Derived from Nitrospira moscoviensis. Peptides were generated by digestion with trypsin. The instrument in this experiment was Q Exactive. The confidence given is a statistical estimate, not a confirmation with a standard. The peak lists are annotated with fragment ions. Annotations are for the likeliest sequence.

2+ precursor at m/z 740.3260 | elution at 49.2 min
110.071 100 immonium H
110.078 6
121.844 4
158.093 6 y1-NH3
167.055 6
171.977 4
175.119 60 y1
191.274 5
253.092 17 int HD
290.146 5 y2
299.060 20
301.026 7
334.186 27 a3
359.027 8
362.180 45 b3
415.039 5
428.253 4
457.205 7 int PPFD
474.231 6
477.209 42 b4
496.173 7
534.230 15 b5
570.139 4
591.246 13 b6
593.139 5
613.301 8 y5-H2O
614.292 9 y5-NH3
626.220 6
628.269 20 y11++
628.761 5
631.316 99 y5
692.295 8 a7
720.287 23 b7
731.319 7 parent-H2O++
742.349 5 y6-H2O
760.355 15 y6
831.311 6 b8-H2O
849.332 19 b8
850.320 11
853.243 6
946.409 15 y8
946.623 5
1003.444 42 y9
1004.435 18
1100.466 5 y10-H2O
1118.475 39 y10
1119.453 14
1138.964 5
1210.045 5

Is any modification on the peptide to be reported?
Yes, namely cyclisation to pyroglutamate on the N-terminus.

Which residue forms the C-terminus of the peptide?
R, arginine.

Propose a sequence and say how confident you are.
#1 (-17.03)-QLHDGGEEPPFDR (near certain)

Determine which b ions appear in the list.
b3, b4, b5, b6, b7 and b8.

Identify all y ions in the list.
y1, y2, y5, y6, y8, y9, y10 and y11.

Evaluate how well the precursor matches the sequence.
Error in ppm: -3.5 (calculated m/z 740.3286).

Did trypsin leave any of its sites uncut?
Zero.